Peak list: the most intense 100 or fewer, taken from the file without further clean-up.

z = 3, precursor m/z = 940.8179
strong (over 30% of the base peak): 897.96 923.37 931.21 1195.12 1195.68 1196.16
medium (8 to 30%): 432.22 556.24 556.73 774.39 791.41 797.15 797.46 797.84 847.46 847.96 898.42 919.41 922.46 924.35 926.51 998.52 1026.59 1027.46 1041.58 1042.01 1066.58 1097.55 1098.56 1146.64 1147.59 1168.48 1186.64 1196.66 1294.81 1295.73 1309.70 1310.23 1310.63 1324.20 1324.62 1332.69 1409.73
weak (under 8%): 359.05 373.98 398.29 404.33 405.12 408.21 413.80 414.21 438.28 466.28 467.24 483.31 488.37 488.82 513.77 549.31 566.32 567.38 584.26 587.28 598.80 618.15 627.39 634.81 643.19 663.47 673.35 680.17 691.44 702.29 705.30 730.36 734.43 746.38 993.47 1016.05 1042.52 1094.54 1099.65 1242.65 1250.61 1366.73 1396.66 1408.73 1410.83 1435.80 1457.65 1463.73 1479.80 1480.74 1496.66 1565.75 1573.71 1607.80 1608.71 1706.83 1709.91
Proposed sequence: SSTRPPLSAEAVQANAETYRQQIFR
Est. probability: 0.99
PTMs: none
Mass error: +0.1 ppm
Bond coverage: 10 of 24
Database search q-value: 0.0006
Neutral mass: 2819.432 Da
Order not fixed by the main ion series: S1-R4, P6-L7, S8-E10, A14-E17, T18-Y19, Q21-R25
Interpreted peaks: 1195.12 y21²⁺; 897.96 y15²⁺; 432.22 b4; 1324.62 b13; 797.15 y21³⁺; 1042.01 y18²⁺; 1097.55 b11; 1146.64 y20²⁺; 1026.59 b10; 556.24 y8²⁺; 847.46 y6; 1027.46 b10 isotope; 1098.56 b11 isotope; 1094.54 y8-NH3; 691.44 y5; 993.47 y7-NH3; 549.31 b11²⁺; 598.80 b12²⁺; 513.77 b10²⁺; 673.35 y5-H2O; 1496.66 y12; 1408.73 y11-NH3; 1709.91 b17; 414.21 b4-H2O

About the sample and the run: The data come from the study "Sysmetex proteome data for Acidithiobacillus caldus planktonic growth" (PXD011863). The material is from Acidithiobacillus caldus. Sample conditions: material: planktonic cells. Digest: trypsin. Instrument for these spectra: LTQ Orbitrap Elite. MS2 resolution: low (0.5 m/z tolerance).